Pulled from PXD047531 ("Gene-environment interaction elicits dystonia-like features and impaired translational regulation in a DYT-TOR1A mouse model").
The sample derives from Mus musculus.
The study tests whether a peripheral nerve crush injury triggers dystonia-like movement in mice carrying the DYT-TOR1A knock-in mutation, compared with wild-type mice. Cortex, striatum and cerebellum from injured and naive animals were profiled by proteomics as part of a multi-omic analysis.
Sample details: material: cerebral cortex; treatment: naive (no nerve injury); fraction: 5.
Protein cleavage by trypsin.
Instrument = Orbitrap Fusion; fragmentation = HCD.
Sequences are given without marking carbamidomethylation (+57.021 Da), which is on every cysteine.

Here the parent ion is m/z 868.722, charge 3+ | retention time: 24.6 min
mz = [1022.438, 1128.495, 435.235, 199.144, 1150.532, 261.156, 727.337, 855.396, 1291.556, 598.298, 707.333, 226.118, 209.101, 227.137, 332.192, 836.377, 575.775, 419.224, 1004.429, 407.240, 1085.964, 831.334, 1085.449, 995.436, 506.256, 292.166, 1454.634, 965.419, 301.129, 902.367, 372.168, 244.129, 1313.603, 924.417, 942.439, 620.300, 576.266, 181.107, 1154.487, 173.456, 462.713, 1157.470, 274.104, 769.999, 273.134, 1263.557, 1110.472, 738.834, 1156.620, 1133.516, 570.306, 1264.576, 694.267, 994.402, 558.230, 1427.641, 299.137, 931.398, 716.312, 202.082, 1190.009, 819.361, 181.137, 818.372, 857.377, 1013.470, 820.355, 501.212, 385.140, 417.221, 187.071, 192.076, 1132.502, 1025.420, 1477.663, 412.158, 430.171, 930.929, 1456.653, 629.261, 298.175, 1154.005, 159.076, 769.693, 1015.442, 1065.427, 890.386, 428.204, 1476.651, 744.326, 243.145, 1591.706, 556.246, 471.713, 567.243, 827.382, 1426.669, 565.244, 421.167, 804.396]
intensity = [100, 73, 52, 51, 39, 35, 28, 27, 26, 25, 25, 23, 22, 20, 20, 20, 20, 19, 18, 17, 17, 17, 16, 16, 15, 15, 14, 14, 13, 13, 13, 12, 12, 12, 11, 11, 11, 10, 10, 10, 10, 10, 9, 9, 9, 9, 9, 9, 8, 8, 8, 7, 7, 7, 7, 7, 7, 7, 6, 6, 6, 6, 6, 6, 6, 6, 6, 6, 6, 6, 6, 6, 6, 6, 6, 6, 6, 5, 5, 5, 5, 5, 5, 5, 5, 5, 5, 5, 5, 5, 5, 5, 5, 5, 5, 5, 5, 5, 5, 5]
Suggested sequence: (ac)-AIAHYEQSADYYKGEESNSSANK, 0.80
Neutral mass: 2603.144 Da
Annotation: internal SA 159.076, internal AH-CO 181.107, internal AD 187.071, a(2) 199.144, internal SN 202.082, internal AH 209.101, b(2) 227.137, y(2)-H2O 243.145, y(2)-NH3 244.129, y(2) 261.156, internal HY-CO 273.134, internal SAD 274.104, internal YK 292.166, b(3) 298.175, internal HY 301.129, y(3) 332.192, internal AHY 372.168, a(4) 407.240, internal HYE-H2O 412.158, b(4)-H2O 417.221, y(4) 419.224, b(7)(2+) 428.204, internal HYE 430.171, b(4) 435.235, b(8)-H2O(2+) 462.713, b(8)(2+) 471.713, internal AHYE 501.212, y(5) 506.256, b(10)-NH3(2+) 556.246, internal HYEQ 558.230, a(5) 570.306, y(11)(2+) 575.775, b(5) 598.298, y(6) 620.300, y(7) 707.333, b(6) 727.337, y(13)(2+) 738.834, y(8)-H2O 818.372, y(8)-NH3 819.361, y(8) 836.377, b(7) 855.396, b(8)-H2O 924.417, b(8) 942.439, y(9) 965.419, y(10)-H2O 1004.429, b(9) 1013.470, y(10) 1022.438, y(19)(2+) 1085.449, b(10)-H2O 1110.472, b(10) 1128.495, y(11)-NH3 1133.516, y(11) 1150.532, y(20)(2+) 1154.005, a(11) 1263.557, b(11) 1291.556, y(12) 1313.603, b(12) 1454.634, y(13) 1476.651, y(13) iso1 1477.663, y(14) 1591.706